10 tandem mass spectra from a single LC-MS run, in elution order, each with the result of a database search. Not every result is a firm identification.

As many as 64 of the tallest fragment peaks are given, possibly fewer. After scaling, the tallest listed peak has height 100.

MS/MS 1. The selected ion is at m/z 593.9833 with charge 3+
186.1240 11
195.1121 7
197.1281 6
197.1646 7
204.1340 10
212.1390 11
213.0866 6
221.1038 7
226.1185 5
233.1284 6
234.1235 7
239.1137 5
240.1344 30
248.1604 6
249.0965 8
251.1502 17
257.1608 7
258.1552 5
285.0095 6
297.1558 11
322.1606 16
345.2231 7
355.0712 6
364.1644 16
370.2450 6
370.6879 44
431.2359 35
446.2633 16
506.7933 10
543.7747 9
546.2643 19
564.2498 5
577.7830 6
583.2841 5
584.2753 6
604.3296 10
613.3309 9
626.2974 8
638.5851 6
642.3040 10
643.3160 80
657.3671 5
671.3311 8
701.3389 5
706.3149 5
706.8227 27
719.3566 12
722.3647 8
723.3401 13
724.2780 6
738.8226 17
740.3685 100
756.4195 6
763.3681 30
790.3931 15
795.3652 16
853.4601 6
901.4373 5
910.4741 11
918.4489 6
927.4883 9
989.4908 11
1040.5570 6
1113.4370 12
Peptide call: (cam)-AKIQDKEGIPPDQQR, 0.35; else AK(cam)IQDKEGIPPDQQR, 0.35
Localization is not certain.
Peak assignments under the best match:
186.1240 11 = ?
195.1121 7 = int(PP)
197.1281 6 = ?
197.1646 7 = ?
204.1340 10 = ?
212.1390 11 = ?
213.0866 6 = int(PD)
221.1038 7 = ?
226.1185 5 = ?
233.1284 6 = ?
234.1235 7 = ?
239.1137 5 = ?
240.1344 30 = b2-NH3
248.1604 6 = ?
249.0965 8 = ?
251.1502 17 = ?
257.1608 7 = b2
258.1552 5 = ?
285.0095 6 = ?
297.1558 11 = ?
322.1606 16 = y5²⁺
345.2231 7 = ?
355.0712 6 = ?
364.1644 16 = ?
370.2450 6 = b3
370.6879 44 = y6²⁺
431.2359 35 = y3
446.2633 16 = ?
506.7933 10 = ?
543.7747 9 = ?
546.2643 19 = y4
564.2498 5 = ?
577.7830 6 = ?
583.2841 5 = ?
584.2753 6 = ?
604.3296 10 = ?
613.3309 9 = b5
626.2974 8 = ?
638.5851 6 = ?
642.3040 10 = ?
643.3160 80 = y5
657.3671 5 = ?
671.3311 8 = ?
701.3389 5 = ?
706.3149 5 = ?
706.8227 27 = ?
719.3566 12 = ?
722.3647 8 = y6-H2O
723.3401 13 = y6-NH3
724.2780 6 = ?
738.8226 17 = ?
740.3685 100 = y6
756.4195 6 = ?
763.3681 30 = ?
790.3931 15 = ?
795.3652 16 = ?
853.4601 6 = y7
901.4373 5 = ?
910.4741 11 = y8
918.4489 6 = ?
927.4883 9 = b8
989.4908 11 = ?
1040.5570 6 = ?
1113.4370 12 = ?

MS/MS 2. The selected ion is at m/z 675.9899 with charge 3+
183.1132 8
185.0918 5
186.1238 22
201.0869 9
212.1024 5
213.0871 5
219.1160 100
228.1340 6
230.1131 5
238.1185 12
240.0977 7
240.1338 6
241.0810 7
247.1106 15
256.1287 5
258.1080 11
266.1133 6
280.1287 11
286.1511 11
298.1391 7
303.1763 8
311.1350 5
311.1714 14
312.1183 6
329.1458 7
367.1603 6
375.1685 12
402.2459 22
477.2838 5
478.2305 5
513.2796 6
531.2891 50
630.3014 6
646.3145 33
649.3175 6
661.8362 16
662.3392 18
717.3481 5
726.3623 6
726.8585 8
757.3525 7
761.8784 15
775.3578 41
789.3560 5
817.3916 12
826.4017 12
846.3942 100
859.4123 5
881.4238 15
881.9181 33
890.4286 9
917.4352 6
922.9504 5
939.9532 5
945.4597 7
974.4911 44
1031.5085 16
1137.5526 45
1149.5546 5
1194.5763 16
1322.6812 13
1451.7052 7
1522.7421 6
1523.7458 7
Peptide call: M(ox)VQEAEKYK(cam)AEDEVQR, 0.45; else M(ox)VQEAEK(cam)YKAEDEVQR, 0.25
Localization is not certain.
Peak assignments under the best match:
183.1132 8 = b2-CH4SO
185.0918 5 = ?
186.1238 22 = ?
201.0869 9 = int(EA)
212.1024 5 = ?
213.0871 5 = ?
219.1160 100 = a2
228.1340 6 = int(VQ)
230.1131 5 = int(QE-CO)
238.1185 12 = ?
240.0977 7 = int(QE-H2O)
240.1338 6 = ?
241.0810 7 = ?
247.1106 15 = b2
256.1287 5 = ?
258.1080 11 = int(QE)
266.1133 6 = ?
280.1287 11 = ?
286.1511 11 = y2-NH3
298.1391 7 = ?
303.1763 8 = y2
311.1350 5 = int(QEA-H2O)
311.1714 14 = b3-CH4SO
312.1183 6 = ?
329.1458 7 = int(QEA)
367.1603 6 = ?
375.1685 12 = b3
402.2459 22 = y3
477.2838 5 = int(KYK(cam))
478.2305 5 = ?
513.2796 6 = y4-H2O
531.2891 50 = y4
630.3014 6 = ?
646.3145 33 = y5
649.3175 6 = ?
661.8362 16 = y10²⁺
662.3392 18 = y10²⁺ M+1
717.3481 5 = y11-H2O²⁺
726.3623 6 = y11²⁺
726.8585 8 = y11²⁺ M+1
757.3525 7 = y6-H2O
761.8784 15 = y12²⁺
775.3578 41 = y6
789.3560 5 = ?
817.3916 12 = y13-H2O²⁺
826.4017 12 = y13²⁺
846.3942 100 = y7
859.4123 5 = ?
881.4238 15 = y14-H2O²⁺
881.9181 33 = y14-NH3²⁺
890.4286 9 = y14²⁺
917.4352 6 = ?
922.9504 5 = ?
939.9532 5 = y15²⁺
945.4597 7 = ?
974.4911 44 = ?
1031.5085 16 = y8
1137.5526 45 = ?
1149.5546 5 = ?
1194.5763 16 = y9
1322.6812 13 = y10
1451.7052 7 = y11
1522.7421 6 = y12
1523.7458 7 = y12 M+1

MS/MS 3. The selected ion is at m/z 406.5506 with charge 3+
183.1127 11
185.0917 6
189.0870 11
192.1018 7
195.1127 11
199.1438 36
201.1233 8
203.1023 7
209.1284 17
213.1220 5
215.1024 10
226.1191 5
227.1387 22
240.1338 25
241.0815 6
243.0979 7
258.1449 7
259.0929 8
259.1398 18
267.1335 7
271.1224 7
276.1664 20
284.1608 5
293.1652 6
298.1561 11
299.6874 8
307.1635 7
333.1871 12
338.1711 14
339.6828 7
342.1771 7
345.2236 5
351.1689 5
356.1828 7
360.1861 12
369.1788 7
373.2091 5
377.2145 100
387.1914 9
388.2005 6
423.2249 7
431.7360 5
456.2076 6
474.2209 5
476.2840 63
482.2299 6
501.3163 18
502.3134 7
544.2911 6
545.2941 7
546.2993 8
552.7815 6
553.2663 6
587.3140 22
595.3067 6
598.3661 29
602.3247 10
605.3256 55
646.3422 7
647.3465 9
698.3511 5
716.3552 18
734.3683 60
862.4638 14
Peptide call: (+26)-ISEKEEVTTR, 0.80
Peak assignments:
183.1127 11 = int(VT-H2O)
185.0917 6 = int(TT-H2O)
189.0870 11 = ?
192.1018 7 = ?
195.1127 11 = ?
199.1438 36 = a2
201.1233 8 = int(VT)
203.1023 7 = int(TT)
209.1284 17 = b2-H2O
213.1220 5 = ?
215.1024 10 = ?
226.1191 5 = ?
227.1387 22 = b2
240.1338 25 = int(EK-H2O)
241.0815 6 = int(EE-H2O)
243.0979 7 = ?
258.1449 7 = int(EK)
259.0929 8 = int(EE)
259.1398 18 = y2-NH3
267.1335 7 = ?
271.1224 7 = ?
276.1664 20 = y2
284.1608 5 = ?
293.1652 6 = ?
298.1561 11 = b5-H2O²⁺
299.6874 8 = ?
307.1635 7 = b5²⁺
333.1871 12 = ?
338.1711 14 = b3-H2O
339.6828 7 = ?
342.1771 7 = ?
345.2236 5 = ?
351.1689 5 = ?
356.1828 7 = b3
360.1861 12 = y3-NH3
369.1788 7 = ?
373.2091 5 = ?
377.2145 100 = y3
387.1914 9 = ?
388.2005 6 = ?
423.2249 7 = y7-NH3²⁺
431.7360 5 = y7²⁺
456.2076 6 = ?
474.2209 5 = int(SEKE)
476.2840 63 = y4
482.2299 6 = ?
501.3163 18 = ?
502.3134 7 = ?
544.2911 6 = ?
545.2941 7 = ?
546.2993 8 = ?
552.7815 6 = ?
553.2663 6 = ?
587.3140 22 = y5-H2O
595.3067 6 = b5-H2O
598.3661 29 = ?
602.3247 10 = ?
605.3256 55 = y5
646.3422 7 = ?
647.3465 9 = ?
698.3511 5 = ?
716.3552 18 = y6-H2O
734.3683 60 = y6
862.4638 14 = y7

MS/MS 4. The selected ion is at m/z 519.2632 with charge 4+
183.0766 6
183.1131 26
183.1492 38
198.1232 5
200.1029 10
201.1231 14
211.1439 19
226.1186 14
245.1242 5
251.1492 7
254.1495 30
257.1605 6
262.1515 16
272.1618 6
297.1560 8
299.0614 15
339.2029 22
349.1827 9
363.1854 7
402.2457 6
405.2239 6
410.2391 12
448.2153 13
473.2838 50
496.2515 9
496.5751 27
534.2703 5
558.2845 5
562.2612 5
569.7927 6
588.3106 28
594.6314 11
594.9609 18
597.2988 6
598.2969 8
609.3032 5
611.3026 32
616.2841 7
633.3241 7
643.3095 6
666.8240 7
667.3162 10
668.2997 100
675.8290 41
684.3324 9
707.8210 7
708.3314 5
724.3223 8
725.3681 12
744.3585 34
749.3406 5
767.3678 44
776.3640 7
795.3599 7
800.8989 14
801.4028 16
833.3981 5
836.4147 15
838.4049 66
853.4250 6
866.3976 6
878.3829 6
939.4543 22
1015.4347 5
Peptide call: (+26)-LAQALHEM(ox)REQHDAQVR, 0.80
Peak assignments:
183.0766 6 = ?
183.1131 26 = ?
183.1492 38 = a2
198.1232 5 = ?
200.1029 10 = ?
201.1231 14 = ?
211.1439 19 = b2
226.1186 14 = ?
245.1242 5 = ?
251.1492 7 = ?
254.1495 30 = ?
257.1605 6 = y2-NH3
262.1515 16 = ?
272.1618 6 = ?
297.1560 8 = ?
299.0614 15 = ?
339.2029 22 = b3
349.1827 9 = ?
363.1854 7 = y6²⁺
402.2457 6 = y3
405.2239 6 = ?
410.2391 12 = b4
448.2153 13 = ?
473.2838 50 = y4
496.2515 9 = b12³⁺
496.5751 27 = ?
534.2703 5 = ?
558.2845 5 = ?
562.2612 5 = ?
569.7927 6 = y9²⁺
588.3106 28 = y5
594.6314 11 = ?
594.9609 18 = ?
597.2988 6 = ?
598.2969 8 = ?
609.3032 5 = ?
611.3026 32 = b10²⁺
616.2841 7 = ?
633.3241 7 = ?
643.3095 6 = y10²⁺
666.8240 7 = b11-NH3²⁺
667.3162 10 = ?
668.2997 100 = ?
675.8290 41 = y11-CH4SO²⁺
684.3324 9 = ?
707.8210 7 = y11²⁺
708.3314 5 = y6-NH3
724.3223 8 = ?
725.3681 12 = y6
744.3585 34 = y12-CH4SO²⁺
749.3406 5 = ?
767.3678 44 = ?
776.3640 7 = y12²⁺
795.3599 7 = ?
800.8989 14 = ?
801.4028 16 = ?
833.3981 5 = ?
836.4147 15 = ?
838.4049 66 = ?
853.4250 6 = y7
866.3976 6 = ?
878.3829 6 = ?
939.4543 22 = ?
1015.4347 5 = ?

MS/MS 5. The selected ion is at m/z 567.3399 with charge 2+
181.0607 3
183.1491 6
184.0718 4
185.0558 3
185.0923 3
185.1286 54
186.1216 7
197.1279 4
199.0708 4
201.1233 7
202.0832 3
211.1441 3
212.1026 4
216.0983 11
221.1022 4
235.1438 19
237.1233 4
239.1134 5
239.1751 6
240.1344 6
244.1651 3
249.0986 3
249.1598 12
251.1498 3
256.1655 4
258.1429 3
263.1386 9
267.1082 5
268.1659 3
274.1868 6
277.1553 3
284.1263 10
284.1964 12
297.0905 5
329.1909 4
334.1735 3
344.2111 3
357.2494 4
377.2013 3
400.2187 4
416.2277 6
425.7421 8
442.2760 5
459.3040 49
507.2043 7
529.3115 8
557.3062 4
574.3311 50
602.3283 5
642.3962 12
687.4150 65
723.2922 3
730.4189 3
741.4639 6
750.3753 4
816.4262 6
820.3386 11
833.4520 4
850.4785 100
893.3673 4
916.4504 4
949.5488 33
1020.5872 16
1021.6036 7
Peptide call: LAVYIDK(cam)VR, 0.75
Peak assignments:
181.0607 3 = ?
183.1491 6 = ?
184.0718 4 = ?
185.0558 3 = ?
185.0923 3 = ?
185.1286 54 = b2
186.1216 7 = ?
197.1279 4 = ?
199.0708 4 = ?
201.1233 7 = ?
202.0832 3 = ?
211.1441 3 = ?
212.1026 4 = ?
216.0983 11 = ?
221.1022 4 = ?
235.1438 19 = int(VY-CO)
237.1233 4 = ?
239.1134 5 = ?
239.1751 6 = ?
240.1344 6 = ?
244.1651 3 = ?
249.0986 3 = ?
249.1598 12 = int(YI-CO)
251.1498 3 = ?
256.1655 4 = ?
258.1429 3 = ?
263.1386 9 = int(VY)
267.1082 5 = ?
268.1659 3 = ?
274.1868 6 = y2
277.1553 3 = int(YI)
284.1263 10 = ?
284.1964 12 = b3
297.0905 5 = ?
329.1909 4 = ?
334.1735 3 = int(AVY)
344.2111 3 = y5²⁺
357.2494 4 = ?
377.2013 3 = ?
400.2187 4 = int(DK(cam)V)
416.2277 6 = ?
425.7421 8 = y6²⁺
442.2760 5 = y3-NH3
459.3040 49 = y3
507.2043 7 = ?
529.3115 8 = ?
557.3062 4 = y4-NH3
574.3311 50 = y4
602.3283 5 = ?
642.3962 12 = ?
687.4150 65 = y5
723.2922 3 = ?
730.4189 3 = ?
741.4639 6 = ?
750.3753 4 = ?
816.4262 6 = ?
820.3386 11 = ?
833.4520 4 = y6-NH3
850.4785 100 = y6
893.3673 4 = ?
916.4504 4 = ?
949.5488 33 = y7
1020.5872 16 = y8
1021.6036 7 = ?

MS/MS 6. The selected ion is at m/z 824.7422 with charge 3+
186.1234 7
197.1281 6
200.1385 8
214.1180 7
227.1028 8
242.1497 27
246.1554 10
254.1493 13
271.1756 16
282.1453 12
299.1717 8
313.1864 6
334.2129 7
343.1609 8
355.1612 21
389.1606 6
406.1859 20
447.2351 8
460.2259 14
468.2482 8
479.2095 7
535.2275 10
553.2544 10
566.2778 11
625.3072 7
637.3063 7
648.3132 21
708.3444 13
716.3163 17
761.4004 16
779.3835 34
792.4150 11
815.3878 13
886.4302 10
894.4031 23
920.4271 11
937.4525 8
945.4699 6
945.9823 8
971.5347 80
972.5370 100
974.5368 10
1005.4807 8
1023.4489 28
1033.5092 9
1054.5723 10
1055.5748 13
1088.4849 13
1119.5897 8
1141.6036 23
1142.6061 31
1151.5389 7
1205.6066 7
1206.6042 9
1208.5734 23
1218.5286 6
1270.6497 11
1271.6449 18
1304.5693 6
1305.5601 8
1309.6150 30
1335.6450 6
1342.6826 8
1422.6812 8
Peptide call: (cam)-QLFHPEQLITGKEDAANNYAR, 0.25; else QLFH(cam)PEQLITGKEDAANNYAR, 0.10
Localization is not certain.
Peak assignments under the best match:
186.1234 7 = ?
197.1281 6 = ?
200.1385 8 = ?
214.1180 7 = ?
227.1028 8 = ?
242.1497 27 = ?
246.1554 10 = y2
254.1493 13 = ?
271.1756 16 = a2
282.1453 12 = b2-NH3
299.1717 8 = b2
313.1864 6 = ?
334.2129 7 = ?
343.1609 8 = ?
355.1612 21 = int(PEQ)
389.1606 6 = ?
406.1859 20 = ?
447.2351 8 = ?
460.2259 14 = b7-H2O²⁺
468.2482 8 = int(PEQL)
479.2095 7 = ?
535.2275 10 = ?
553.2544 10 = ?
566.2778 11 = b4-NH3
625.3072 7 = ?
637.3063 7 = y5
648.3132 21 = ?
708.3444 13 = y6
716.3163 17 = ?
761.4004 16 = ?
779.3835 34 = y7
792.4150 11 = ?
815.3878 13 = ?
886.4302 10 = ?
894.4031 23 = y8
920.4271 11 = b7-NH3
937.4525 8 = b7
945.4699 6 = y17²⁺
945.9823 8 = ?
971.5347 80 = ?
972.5370 100 = ?
974.5368 10 = ?
1005.4807 8 = y18-NH3²⁺
1023.4489 28 = y9
1033.5092 9 = b8-NH3
1054.5723 10 = ?
1055.5748 13 = ?
1088.4849 13 = ?
1119.5897 8 = ?
1141.6036 23 = ?
1142.6061 31 = ?
1151.5389 7 = y10
1205.6066 7 = ?
1206.6042 9 = ?
1208.5734 23 = y11
1218.5286 6 = ?
1270.6497 11 = ?
1271.6449 18 = ?
1304.5693 6 = ?
1305.5601 8 = ?
1309.6150 30 = y12
1335.6450 6 = ?
1342.6826 8 = ?
1422.6812 8 = y13

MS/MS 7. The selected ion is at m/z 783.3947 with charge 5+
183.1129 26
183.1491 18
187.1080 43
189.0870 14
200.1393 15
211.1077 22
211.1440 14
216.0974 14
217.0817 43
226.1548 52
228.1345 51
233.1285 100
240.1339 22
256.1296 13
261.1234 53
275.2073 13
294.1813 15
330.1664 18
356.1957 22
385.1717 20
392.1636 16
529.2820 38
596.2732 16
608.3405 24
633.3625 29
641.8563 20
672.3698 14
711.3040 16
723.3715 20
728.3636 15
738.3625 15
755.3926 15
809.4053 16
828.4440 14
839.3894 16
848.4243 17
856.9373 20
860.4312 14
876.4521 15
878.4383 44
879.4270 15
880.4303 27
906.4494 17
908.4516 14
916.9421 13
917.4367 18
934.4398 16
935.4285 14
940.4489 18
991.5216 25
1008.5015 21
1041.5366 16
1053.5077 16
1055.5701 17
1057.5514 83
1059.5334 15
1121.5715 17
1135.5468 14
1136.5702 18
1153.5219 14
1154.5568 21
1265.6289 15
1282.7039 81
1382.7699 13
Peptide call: INPYMSSPC(cam)HIEM(ox)ILTEKEQIVPKPEEEVAQKK isolated at M+1, 0.30; else INPYM(ox)SSPC(cam)HIEMILTEKEQIVPKPEEEVAQKK isolated at M+1, 0.25
Localization is not certain.
Peak assignments under the best match:
183.1129 26 = ?
183.1491 18 = ?
187.1080 43 = ?
189.0870 14 = ?
200.1393 15 = a2
211.1077 22 = b2-NH3
211.1440 14 = ?
216.0974 14 = ?
217.0817 43 = ?
226.1548 52 = ?
228.1345 51 = b2
233.1285 100 = ?
240.1339 22 = ?
256.1296 13 = ?
261.1234 53 = ?
275.2073 13 = y2
294.1813 15 = ?
330.1664 18 = ?
356.1957 22 = ?
385.1717 20 = ?
392.1636 16 = int(PYM)
529.2820 38 = y9²⁺
596.2732 16 = ?
608.3405 24 = ?
633.3625 29 = ?
641.8563 20 = y11²⁺
672.3698 14 = ?
711.3040 16 = ?
723.3715 20 = ?
728.3636 15 = ?
738.3625 15 = ?
755.3926 15 = ?
809.4053 16 = ?
828.4440 14 = y21³⁺
839.3894 16 = ?
848.4243 17 = ?
856.9373 20 = ?
860.4312 14 = ?
876.4521 15 = ?
878.4383 44 = ?
879.4270 15 = ?
880.4303 27 = ?
906.4494 17 = ?
908.4516 14 = ?
916.9421 13 = ?
917.4367 18 = ?
934.4398 16 = ?
935.4285 14 = ?
940.4489 18 = ?
991.5216 25 = ?
1008.5015 21 = ?
1041.5366 16 = ?
1053.5077 16 = ?
1055.5701 17 = y18²⁺
1057.5514 83 = y9
1059.5334 15 = ?
1121.5715 17 = ?
1135.5468 14 = ?
1136.5702 18 = ?
1153.5219 14 = ?
1154.5568 21 = ?
1265.6289 15 = ?
1282.7039 81 = y11
1382.7699 13 = ?

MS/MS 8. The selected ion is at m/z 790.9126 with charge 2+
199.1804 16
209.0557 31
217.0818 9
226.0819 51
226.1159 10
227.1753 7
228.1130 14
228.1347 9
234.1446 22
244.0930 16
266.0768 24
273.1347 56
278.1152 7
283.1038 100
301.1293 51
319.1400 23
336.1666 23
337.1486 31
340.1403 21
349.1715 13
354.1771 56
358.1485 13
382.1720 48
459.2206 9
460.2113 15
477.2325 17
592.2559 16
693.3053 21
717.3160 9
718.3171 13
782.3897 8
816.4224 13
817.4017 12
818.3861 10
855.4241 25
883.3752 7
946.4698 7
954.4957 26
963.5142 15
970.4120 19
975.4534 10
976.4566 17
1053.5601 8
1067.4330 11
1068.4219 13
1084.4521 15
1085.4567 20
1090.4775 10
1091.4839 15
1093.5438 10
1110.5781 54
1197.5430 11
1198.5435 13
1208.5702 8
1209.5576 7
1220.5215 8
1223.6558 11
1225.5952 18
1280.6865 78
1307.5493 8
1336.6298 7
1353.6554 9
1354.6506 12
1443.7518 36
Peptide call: LLQDFFNGRDLNK isolated at M+1, 0.60; else LLQ(deam)DFFNGRDLNK, 0.10
Either deamidation, or the instrument picked a heavier isotope.
Peak assignments under the best match:
199.1804 16 = a2
209.0557 31 = ?
217.0818 9 = ?
226.0819 51 = ?
226.1159 10 = ?
227.1753 7 = b2
228.1130 14 = ?
228.1347 9 = ?
234.1446 22 = ?
244.0930 16 = ?
266.0768 24 = ?
273.1347 56 = ?
278.1152 7 = ?
283.1038 100 = ?
301.1293 51 = ?
319.1400 23 = ?
336.1666 23 = ?
337.1486 31 = ?
340.1403 21 = ?
349.1715 13 = ?
354.1771 56 = ?
358.1485 13 = ?
382.1720 48 = ?
459.2206 9 = ?
460.2113 15 = ?
477.2325 17 = ?
592.2559 16 = ?
693.3053 21 = ?
717.3160 9 = ?
718.3171 13 = ?
782.3897 8 = ?
816.4224 13 = y7
817.4017 12 = ?
818.3861 10 = ?
855.4241 25 = ?
883.3752 7 = ?
946.4698 7 = y8-NH3
954.4957 26 = ?
963.5142 15 = y8
970.4120 19 = ?
975.4534 10 = ?
976.4566 17 = ?
1053.5601 8 = ?
1067.4330 11 = ?
1068.4219 13 = ?
1084.4521 15 = ?
1085.4567 20 = ?
1090.4775 10 = ?
1091.4839 15 = ?
1093.5438 10 = y9-NH3
1110.5781 54 = y9
1197.5430 11 = ?
1198.5435 13 = ?
1208.5702 8 = y10-NH3
1209.5576 7 = ?
1220.5215 8 = ?
1223.6558 11 = ?
1225.5952 18 = y10
1280.6865 78 = ?
1307.5493 8 = ?
1336.6298 7 = y11-NH3
1353.6554 9 = y11
1354.6506 12 = y11 M+1
1443.7518 36 = ?

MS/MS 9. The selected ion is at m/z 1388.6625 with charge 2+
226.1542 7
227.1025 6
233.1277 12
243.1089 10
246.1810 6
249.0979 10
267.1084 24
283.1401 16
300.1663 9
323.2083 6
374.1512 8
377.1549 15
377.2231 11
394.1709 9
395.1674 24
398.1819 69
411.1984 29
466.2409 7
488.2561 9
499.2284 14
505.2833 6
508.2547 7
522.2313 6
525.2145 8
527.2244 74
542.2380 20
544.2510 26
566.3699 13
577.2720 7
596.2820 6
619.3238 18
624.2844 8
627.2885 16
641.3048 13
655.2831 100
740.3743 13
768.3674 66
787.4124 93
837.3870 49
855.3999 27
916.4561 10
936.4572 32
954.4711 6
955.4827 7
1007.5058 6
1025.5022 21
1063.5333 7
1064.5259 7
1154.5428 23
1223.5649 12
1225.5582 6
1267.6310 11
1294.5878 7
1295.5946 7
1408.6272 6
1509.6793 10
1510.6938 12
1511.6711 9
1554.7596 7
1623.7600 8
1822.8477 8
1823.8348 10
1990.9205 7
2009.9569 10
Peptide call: (+26)-AYHEQLSVAEITNAC(cam)FEPANQMVK, 0.90
Peak assignments:
226.1542 7 = ?
227.1025 6 = int(EP)
233.1277 12 = a2
243.1089 10 = int(NQ)
246.1810 6 = y2
249.0979 10 = int(HE-H2O)
267.1084 24 = int(HE)
283.1401 16 = int(PAN)
300.1663 9 = ?
323.2083 6 = ?
374.1512 8 = int(NQM)
377.1549 15 = int(HEQ-H2O)
377.2231 11 = y3
394.1709 9 = ?
395.1674 24 = int(HEQ)
398.1819 69 = b3
411.1984 29 = int(PANQ)
466.2409 7 = ?
488.2561 9 = y4-NH3
499.2284 14 = a4
505.2833 6 = y4
508.2547 7 = int(HEQL)
522.2313 6 = ?
525.2145 8 = ?
527.2244 74 = b4
542.2380 20 = int(PANQM)
544.2510 26 = ?
566.3699 13 = ?
577.2720 7 = ?
596.2820 6 = ?
619.3238 18 = y5
624.2844 8 = ?
627.2885 16 = a5
641.3048 13 = int(PANQMV)
655.2831 100 = b5
740.3743 13 = a6
768.3674 66 = b6
787.4124 93 = y7
837.3870 49 = b7-H2O
855.3999 27 = b7
916.4561 10 = y8
936.4572 32 = b8-H2O
954.4711 6 = b8
955.4827 7 = b8 M+1
1007.5058 6 = ?
1025.5022 21 = b9
1063.5333 7 = y9
1064.5259 7 = ?
1154.5428 23 = b10
1223.5649 12 = y10
1225.5582 6 = ?
1267.6310 11 = b11
1294.5878 7 = y11
1295.5946 7 = y11 M+1
1408.6272 6 = y12
1509.6793 10 = y13
1510.6938 12 = y13 M+1
1511.6711 9 = ?
1554.7596 7 = ?
1623.7600 8 = ?
1822.8477 8 = y16
1823.8348 10 = ?
1990.9205 7 = y18-H2O
2009.9569 10 = ?

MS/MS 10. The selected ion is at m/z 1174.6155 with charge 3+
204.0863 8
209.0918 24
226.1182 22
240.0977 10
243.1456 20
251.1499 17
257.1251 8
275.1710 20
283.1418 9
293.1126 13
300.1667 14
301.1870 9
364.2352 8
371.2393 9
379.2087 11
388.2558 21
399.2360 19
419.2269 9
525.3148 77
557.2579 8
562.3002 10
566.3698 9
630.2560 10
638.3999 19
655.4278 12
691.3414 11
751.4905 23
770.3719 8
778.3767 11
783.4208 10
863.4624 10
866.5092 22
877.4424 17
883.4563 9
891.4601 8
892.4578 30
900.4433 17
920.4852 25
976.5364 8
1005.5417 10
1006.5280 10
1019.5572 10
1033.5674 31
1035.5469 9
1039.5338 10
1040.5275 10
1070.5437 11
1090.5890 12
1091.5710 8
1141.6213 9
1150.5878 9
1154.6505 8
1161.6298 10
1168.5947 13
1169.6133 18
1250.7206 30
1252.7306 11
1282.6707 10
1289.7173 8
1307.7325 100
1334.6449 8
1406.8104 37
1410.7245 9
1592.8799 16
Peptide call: NKGVYESVKYIQ(deam)QENFWVGPSSIDLIHLGAK isolated at M+1, 0.45; else NKGVYESVKYIQQENFWVGPSSIDLIHLGAK isolated at M+2, 0.25; else NKGVYESVKYIQQEN(deam)FWVGPSSIDLIHLGAK isolated at M+1, 0.10; else NKGVYESVKYIQQ(deam)ENFWVGPSSIDLIHLGAK isolated at M+1, 0.05
Either deamidation, or the instrument picked a heavier isotope.
Peak assignments under the best match:
204.0863 8 = ?
209.0918 24 = ?
226.1182 22 = b2-NH3
240.0977 10 = ?
243.1456 20 = b2
251.1499 17 = int(IH)
257.1251 8 = ?
275.1710 20 = y3
283.1418 9 = b3-NH3
293.1126 13 = int(YE)
300.1667 14 = b3
301.1870 9 = ?
364.2352 8 = int(LIH)
371.2393 9 = a4
379.2087 11 = int(HLGA)
388.2558 21 = y4
399.2360 19 = b4
419.2269 9 = ?
525.3148 77 = y5
557.2579 8 = ?
562.3002 10 = b5
566.3698 9 = ?
630.2560 10 = ?
638.3999 19 = y6
655.4278 12 = ?
691.3414 11 = b6
751.4905 23 = y7
770.3719 8 = ?
778.3767 11 = b7
783.4208 10 = ?
863.4624 10 = ?
866.5092 22 = y8
877.4424 17 = b8
883.4563 9 = ?
891.4601 8 = ?
892.4578 30 = ?
900.4433 17 = ?
920.4852 25 = ?
976.5364 8 = ?
1005.5417 10 = b9
1006.5280 10 = ?
1019.5572 10 = ?
1033.5674 31 = ?
1035.5469 9 = ?
1039.5338 10 = ?
1040.5275 10 = ?
1070.5437 11 = ?
1090.5890 12 = ?
1091.5710 8 = ?
1141.6213 9 = ?
1150.5878 9 = b10-H2O
1154.6505 8 = ?
1161.6298 10 = ?
1168.5947 13 = b10
1169.6133 18 = ?
1250.7206 30 = y12
1252.7306 11 = ?
1282.6707 10 = ?
1289.7173 8 = y13-H2O
1307.7325 100 = y13
1334.6449 8 = ?
1406.8104 37 = y14
1410.7245 9 = b12
1592.8799 16 = y15

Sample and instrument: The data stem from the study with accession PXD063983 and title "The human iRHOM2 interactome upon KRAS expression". Sample source (organism): Homo sapiens. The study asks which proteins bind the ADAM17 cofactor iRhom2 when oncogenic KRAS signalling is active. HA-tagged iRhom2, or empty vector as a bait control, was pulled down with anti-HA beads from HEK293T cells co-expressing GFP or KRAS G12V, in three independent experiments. The sample: material: cells (anti-HA immunoprecipitate); genotype: HA-iRhom2 wild type; treatment: KRAS G12V expression; medium: DMEM high glucose with 10% FBS; extract: anti-HA pull-down, on-bead tryptic digest. Digested with trypsin. Acquisition: HCD on Q Exactive.